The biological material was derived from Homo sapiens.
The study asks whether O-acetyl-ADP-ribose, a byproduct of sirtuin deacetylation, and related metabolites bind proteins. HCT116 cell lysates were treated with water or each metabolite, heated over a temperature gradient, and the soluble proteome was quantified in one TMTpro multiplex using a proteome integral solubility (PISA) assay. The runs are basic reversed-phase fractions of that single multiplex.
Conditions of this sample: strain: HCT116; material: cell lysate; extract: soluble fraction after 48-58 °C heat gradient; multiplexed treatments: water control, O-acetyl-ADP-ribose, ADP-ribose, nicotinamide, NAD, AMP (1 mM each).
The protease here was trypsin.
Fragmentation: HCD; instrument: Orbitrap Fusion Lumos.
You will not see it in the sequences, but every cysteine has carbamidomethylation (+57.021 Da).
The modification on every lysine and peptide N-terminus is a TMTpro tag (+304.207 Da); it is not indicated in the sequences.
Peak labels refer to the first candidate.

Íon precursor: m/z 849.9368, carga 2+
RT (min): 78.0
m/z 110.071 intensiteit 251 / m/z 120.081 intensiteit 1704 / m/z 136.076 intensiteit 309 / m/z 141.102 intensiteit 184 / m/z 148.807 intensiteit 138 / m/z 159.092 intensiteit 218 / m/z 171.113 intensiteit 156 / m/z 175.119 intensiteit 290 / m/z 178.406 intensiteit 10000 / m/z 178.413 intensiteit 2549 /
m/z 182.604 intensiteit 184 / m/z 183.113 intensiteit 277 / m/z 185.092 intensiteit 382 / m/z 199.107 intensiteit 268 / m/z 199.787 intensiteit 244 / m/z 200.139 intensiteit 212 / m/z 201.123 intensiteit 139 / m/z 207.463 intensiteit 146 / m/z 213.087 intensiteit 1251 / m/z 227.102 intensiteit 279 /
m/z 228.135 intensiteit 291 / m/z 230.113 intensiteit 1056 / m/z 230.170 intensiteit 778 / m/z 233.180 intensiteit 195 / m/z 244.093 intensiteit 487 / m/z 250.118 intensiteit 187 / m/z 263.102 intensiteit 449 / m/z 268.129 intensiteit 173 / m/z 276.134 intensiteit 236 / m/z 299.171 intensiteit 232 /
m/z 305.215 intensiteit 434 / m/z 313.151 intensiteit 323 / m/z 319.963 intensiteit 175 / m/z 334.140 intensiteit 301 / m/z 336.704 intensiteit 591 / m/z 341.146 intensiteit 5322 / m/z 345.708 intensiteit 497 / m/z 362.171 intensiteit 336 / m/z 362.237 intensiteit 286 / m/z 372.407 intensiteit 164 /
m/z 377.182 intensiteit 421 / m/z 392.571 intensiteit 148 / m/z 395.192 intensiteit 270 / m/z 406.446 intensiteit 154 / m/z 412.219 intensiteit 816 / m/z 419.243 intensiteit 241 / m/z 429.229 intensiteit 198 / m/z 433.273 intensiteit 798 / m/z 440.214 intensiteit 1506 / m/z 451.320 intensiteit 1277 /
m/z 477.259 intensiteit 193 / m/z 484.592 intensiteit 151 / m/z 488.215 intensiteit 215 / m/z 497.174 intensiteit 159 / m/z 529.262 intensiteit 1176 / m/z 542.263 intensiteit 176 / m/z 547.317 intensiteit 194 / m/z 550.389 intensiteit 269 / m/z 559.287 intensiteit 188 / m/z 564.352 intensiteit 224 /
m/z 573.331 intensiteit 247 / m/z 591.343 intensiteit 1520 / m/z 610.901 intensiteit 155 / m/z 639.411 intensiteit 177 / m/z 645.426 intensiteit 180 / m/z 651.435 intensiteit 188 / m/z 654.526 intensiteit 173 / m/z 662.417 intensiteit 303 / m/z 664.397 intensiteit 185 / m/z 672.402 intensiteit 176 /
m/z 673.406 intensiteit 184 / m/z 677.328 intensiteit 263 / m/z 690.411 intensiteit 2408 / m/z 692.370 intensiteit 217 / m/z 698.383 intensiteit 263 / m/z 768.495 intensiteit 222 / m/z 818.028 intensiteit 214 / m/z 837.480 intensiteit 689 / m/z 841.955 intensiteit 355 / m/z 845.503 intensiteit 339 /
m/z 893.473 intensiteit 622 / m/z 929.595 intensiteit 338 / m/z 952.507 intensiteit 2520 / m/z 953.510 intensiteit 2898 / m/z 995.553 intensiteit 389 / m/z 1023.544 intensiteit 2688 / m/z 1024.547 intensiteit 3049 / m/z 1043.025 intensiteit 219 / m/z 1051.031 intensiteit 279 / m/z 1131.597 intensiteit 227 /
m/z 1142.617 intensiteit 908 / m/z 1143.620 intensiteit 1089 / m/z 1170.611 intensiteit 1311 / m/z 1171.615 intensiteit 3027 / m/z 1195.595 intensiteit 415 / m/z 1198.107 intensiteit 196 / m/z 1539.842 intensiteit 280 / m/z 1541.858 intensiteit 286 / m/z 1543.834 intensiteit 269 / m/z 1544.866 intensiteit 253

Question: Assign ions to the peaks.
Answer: 341.146 int PDQ; 1024.547 b8 isotope; 953.510 b7 isotope; 1023.544 b8; 952.507 b7; 690.411 b5; 120.081 immonium F; 591.343 b4; 440.214 int PDQV; 1170.611 b9; 529.262 y5; 1143.620 a9 isotope; 230.113 int AGT; 1142.617 a9; 433.273 b2; 837.480 b6; 305.215 whole tag; 995.553 a8; 362.171 int VFD; 662.417 a5; 334.140 int FDA; 362.237 b1; 573.331 b4-H2O; 299.171 y3-H2O; 488.215 int FPDQ; 672.402 b5-H2O; 171.113 y2-H2O

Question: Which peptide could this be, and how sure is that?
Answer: GAGTVFDAFPDQVA (99%)

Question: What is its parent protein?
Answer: Glycogen phosphorylase, liver form (PYGL, P06737), residues 322 to 335.

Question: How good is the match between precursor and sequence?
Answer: The calculated m/z equals 849.9365; accordingly, the error equals +0.3 ppm.

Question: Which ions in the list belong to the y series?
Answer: y5.

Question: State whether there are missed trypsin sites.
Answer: No, none.